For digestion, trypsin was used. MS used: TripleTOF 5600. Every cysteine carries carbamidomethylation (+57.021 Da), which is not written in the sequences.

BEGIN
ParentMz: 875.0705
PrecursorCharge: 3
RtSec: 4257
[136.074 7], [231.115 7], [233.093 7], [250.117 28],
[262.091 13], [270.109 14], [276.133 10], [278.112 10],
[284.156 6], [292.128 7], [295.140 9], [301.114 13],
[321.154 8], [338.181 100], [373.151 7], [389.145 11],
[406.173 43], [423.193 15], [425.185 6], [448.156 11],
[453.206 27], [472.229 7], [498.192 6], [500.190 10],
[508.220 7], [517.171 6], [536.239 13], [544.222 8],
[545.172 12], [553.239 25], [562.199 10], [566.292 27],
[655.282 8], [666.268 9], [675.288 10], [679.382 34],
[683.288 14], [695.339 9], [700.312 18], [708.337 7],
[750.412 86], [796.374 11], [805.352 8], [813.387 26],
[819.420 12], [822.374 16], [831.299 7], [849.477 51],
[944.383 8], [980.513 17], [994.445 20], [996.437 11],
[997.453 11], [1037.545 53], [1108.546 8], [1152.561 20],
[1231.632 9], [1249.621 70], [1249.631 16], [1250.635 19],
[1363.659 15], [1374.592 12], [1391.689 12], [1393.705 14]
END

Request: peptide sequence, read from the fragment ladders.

With m/z 875.0705 and charge 3+, the precursor has a neutral mass of 2622.190 Da.

y ions read from the C-terminal end; the starting point is water plus a proton (19.018):
y2 338.181: +319.163 = a gap (could be R + Y, in either order)
y3 453.206: +115.025 = D
y4 566.292: +113.086 = L/I
y5 679.382: +113.090 = L/I
y6 750.412: +71.030 = A
y7 849.477: +99.065 = V
y8 980.513: +131.036 = M
y9 1037.545: +57.032 = G
y10 1152.561: +115.016 = D
y11 1249.621: +97.060 = P
y12 1363.659: +114.038 = N
How far from the last y ion to MH+? 1259.54 = unidentified residues

Series: b; read from: N-terminus; start: a proton (1.007):
b2 278.112: +277.105 = a gap (could be N + Y, in either order)
b3 406.173: +128.061 = Q
b4 553.239: +147.066 = F
b5 700.312: +147.073 = F
b6 813.387: +113.075 = L/I
b? 1374.592: +561.205 = unidentified residues

Across the two ladders, b 813.387 to the complement of y 1363.659: 447.16 = unidentified residues

Partial sequence: <277.105>QFFL<447.16>NPDGMVALLD<319.163>. L is written for L/I.

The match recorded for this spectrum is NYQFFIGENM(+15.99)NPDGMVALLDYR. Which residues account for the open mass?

The gap of 277.105 is NY, calculated 277.106.
The gap of 447.16 is GENM(+15.99), calculated 447.142.
The gap of 319.163 is YR, calculated 319.164.
Total: 2622.188 Da calculated, 2622.190 Da from the precursor.

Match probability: 99%
Fragment annotation: y_2+ = 338.181, y_6+ = 750.412, y_11+ = 1249.621, y_9+ = 1037.545, y_7+ = 849.477, b_3+ = 406.173, y_5+ = 679.382, a_2+ = 250.117, y_3+ = 453.206, y_4+ = 566.292, b_6+ = 813.387, b_4+ = 553.239, y_10+ = 1152.561, y_11+ isotope = 1250.635, b_5+ = 700.312, y_8+ = 980.513, y_12+ = 1363.659, internal PDG = 270.109, b_5-NH3+ = 683.288, internal GEN = 301.114, b_11+ = 1374.592, b_3-NH3+ = 389.145, b_6-NH3+ = 796.374, b_2+ = 278.112, internal QF = 276.133, y_11-H2O+ = 1231.632, y_2-NH3+ = 321.154, internal YQ = 292.128, imm(Y) = 136.074, internal MV = 231.115